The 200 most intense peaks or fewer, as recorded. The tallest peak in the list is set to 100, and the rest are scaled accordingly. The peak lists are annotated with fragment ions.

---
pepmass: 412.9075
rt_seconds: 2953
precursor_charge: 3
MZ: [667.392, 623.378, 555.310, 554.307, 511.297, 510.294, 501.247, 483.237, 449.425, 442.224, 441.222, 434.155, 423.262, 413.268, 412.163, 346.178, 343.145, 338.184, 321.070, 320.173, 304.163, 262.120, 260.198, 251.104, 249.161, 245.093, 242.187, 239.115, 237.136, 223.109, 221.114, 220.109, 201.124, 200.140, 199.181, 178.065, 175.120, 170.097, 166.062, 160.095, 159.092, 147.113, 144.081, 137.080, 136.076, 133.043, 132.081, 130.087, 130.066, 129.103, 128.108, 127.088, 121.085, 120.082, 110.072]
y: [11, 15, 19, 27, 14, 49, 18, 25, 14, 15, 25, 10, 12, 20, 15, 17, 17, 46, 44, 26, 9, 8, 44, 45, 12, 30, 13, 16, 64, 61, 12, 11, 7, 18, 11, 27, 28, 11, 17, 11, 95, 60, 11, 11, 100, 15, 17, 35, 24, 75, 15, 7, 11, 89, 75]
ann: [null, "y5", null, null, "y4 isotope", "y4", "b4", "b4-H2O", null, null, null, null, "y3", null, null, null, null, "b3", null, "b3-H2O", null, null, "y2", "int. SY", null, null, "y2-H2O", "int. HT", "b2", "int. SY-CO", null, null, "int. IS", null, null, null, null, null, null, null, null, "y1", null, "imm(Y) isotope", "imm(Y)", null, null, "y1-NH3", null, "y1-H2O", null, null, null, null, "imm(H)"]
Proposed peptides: {"VHTYIISYLK": "high, 99%"}
Chemical formula: C60H93N13O15 | Intensity explained: 53% | Bonds covered: 8 of 9 | Source protein: EH domain containing 2 (EHD2, A0A9L0RQ67) | Residues: 306-315 | Precursor neutral mass: 1235.701 Da | Stretches of unproven order: V1-H2

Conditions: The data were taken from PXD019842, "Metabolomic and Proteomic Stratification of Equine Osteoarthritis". The biological material was derived from Equus caballus. The sample: material: synovial fluid; extract: ProteoMiner depleted. The peptides come from proteins digested with trypsin. The mass spectrometer used for acquisition was Q Exactive.